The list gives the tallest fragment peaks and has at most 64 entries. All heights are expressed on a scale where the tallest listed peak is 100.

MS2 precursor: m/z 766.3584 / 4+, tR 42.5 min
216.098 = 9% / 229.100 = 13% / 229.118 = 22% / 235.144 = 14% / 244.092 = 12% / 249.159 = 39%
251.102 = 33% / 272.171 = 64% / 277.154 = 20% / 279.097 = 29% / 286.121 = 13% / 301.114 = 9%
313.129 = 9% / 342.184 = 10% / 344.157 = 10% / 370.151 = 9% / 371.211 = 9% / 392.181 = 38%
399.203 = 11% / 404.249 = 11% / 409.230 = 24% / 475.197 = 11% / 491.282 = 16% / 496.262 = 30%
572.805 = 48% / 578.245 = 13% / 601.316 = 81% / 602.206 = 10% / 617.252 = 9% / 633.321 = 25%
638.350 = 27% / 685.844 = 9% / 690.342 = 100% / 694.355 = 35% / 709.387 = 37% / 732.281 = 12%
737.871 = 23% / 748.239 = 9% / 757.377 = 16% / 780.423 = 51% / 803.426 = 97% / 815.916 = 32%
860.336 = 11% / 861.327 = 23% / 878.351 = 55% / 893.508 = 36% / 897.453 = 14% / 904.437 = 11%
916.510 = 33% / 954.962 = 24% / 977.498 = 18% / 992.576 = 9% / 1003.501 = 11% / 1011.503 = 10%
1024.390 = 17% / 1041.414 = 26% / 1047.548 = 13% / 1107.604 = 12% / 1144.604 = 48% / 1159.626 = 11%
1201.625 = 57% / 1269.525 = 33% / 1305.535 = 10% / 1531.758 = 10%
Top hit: IYDADGNEYIDYVGSWGPMILGHSHPR
Confidence in the match: 99%
PTMs: none; Molecular formula: C138H196N36O42S; Calculated mass: 3061.4029 Da; Precursor error: +0.5 ppm; Backbone bonds with an ion: 21 of 26; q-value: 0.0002; Protein: Glutamate-1-semialdehyde 2,1-aminomutase (hemL, A3DIF3); Location: 46-72; Observed mass: 3061.404 Da
What each peak is: y2 = 272.17; y3 = 409.23; y4 = 496.26; y5 = 633.32; y6 = 690.34; y7 = 803.43; y8 = 916.51; y9 = 1047.55; y10 = 1144.60; y10++ = 572.81; y11 = 1201.63; y11++ = 601.32; y12++ = 694.36; y13++ = 737.87; y14 = 1531.76; y15++ = 815.92; y16++ = 897.45; y17++ = 954.96; y18++ = 1011.50; b2 = 277.15; b3 = 392.18; b5 = 578.25; b8 = 878.35; b9 = 1041.41; b11 = 1269.53; y12-NH3++ = 685.84; y14-H2O++ = 757.38; b6-H2O = 617.25; b7-NH3 = 732.28; b8-H2O = 860.34; b8-NH3 = 861.33; b9-NH3 = 1024.39; a2 = 249.16; int. NE-CO = 216.10; int. PM = 229.10; int. ID = 229.12; int. NE = 244.09; int. YD-CO = 251.10; int. YD = 279.10; int. GPM = 286.12; int. GNE = 301.11; int. PMI = 342.18; int. GPMI = 399.20

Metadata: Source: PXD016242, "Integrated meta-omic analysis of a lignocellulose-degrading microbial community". Sample conditions: organism: SEM1b microbial consortium (Ruminiclostridium thermocellum, Coprothermobacter proteolyticus, Methanothermobacter thermautotrophicus and others); material: cells from culture; medium: spruce cellulose medium; time: 13 h. Enzyme used for proteolysis: trypsin. Acquisition: HCD on Q Exactive.